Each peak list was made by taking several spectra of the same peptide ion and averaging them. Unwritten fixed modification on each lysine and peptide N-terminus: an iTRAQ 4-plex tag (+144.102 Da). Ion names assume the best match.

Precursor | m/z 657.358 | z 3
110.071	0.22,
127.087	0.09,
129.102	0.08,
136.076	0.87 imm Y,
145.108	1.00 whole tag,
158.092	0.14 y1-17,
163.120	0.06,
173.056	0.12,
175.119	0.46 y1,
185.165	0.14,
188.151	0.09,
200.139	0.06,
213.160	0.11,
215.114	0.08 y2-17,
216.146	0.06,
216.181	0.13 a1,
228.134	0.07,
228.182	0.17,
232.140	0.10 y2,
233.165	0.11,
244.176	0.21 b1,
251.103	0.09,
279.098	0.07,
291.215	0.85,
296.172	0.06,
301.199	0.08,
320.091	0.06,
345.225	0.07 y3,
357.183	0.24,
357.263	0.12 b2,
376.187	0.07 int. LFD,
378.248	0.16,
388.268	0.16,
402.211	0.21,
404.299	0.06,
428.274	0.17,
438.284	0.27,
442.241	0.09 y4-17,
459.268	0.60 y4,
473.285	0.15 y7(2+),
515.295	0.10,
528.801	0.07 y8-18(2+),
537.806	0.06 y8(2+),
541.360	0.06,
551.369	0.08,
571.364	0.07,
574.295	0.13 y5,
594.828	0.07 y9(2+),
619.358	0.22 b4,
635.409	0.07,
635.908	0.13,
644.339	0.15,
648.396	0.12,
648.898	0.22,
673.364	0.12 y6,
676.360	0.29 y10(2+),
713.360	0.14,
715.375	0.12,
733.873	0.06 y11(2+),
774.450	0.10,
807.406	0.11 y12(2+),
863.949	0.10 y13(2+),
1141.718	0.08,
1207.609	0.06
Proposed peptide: VLFDYNEKVDNLGR
How sure: confident, 99%
Runners-up: nothing close
Modifications: only the fixed ones; Chemical formula: C83[13C]6H140N22[15N]2O26; Theoretical neutral mass: 1969.0513 Da; Share of listed intensity explained: 50%; Bonds covered: 13 of 13

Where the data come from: Sample: Plasmodium falciparum. Peptide fragmentation: HCD.